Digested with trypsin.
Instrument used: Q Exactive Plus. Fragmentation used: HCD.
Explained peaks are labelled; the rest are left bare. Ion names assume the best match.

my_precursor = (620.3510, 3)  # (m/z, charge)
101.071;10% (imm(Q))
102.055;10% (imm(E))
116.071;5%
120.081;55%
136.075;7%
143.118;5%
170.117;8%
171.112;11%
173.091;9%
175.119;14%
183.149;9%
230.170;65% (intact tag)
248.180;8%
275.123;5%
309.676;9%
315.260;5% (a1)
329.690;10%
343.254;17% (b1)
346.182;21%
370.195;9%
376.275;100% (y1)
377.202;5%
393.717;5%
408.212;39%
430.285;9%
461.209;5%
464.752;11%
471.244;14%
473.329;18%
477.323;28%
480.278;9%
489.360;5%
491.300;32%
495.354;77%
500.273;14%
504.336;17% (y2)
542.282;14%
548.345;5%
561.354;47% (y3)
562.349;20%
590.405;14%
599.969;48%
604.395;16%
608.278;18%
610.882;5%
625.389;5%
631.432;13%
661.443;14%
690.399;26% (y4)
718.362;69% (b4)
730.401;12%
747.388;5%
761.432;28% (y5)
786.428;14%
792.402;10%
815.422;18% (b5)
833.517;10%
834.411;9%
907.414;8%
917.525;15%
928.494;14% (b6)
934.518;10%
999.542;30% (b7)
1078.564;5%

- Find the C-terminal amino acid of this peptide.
  Lysine (K)

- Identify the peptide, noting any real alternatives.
  (tmt)-LEMDPLAVAEGQK(tmt) (confidence 99%)

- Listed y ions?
  y1, y2, y3, y4 and y5.

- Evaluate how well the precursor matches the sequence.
  The calculated m/z comes out at 620.3498, for an error of +1.9 ppm.